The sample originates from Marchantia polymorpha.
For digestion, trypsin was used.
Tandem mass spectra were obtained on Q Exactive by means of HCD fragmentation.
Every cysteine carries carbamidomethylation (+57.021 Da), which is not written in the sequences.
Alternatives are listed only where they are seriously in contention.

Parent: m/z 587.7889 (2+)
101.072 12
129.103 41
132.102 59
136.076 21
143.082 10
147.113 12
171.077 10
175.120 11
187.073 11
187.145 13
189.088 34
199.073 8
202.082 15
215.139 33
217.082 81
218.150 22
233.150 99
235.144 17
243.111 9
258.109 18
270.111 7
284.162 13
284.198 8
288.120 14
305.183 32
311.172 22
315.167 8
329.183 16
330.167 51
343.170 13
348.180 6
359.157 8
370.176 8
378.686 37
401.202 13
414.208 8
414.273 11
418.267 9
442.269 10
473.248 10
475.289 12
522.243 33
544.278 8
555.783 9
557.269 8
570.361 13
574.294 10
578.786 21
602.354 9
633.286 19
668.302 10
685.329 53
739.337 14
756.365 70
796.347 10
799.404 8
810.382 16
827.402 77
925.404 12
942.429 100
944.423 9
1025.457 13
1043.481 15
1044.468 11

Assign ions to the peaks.
942.429: b10+
233.150: y2+
217.082: int DT
827.402: b9+
756.365: b8+
132.102: y1+
685.329: b7+
330.167: y3-H2O+
378.686: b8++
189.088: int DT-CO
522.243: b11++
215.139: y2-H2O+
578.786: p-H2O++
258.109: int EQ
810.382: b9-NH3+
1043.481: b11+
739.337: b8-NH3+
288.120: int ADT
343.170: b7++
401.202: y4-H2O+
925.404: b10-NH3+
101.072: imm. Q
187.073: int GE
668.302: b7-NH3+
143.082: int AA
243.111: int QGG
370.176: b8-NH3++
557.269: b6+
414.208: b9++
315.167: b3+
359.157: int AADT
199.073: int DT-H2O
799.404: a9+
270.111: int ADT-H2O
348.180: y3+

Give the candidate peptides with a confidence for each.
KGEQGGQAADTL (0.99)

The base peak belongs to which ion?
The peak at m/z 942.429 is b10+: the first 10 residues (KGEQGGQAAD), charge 1+.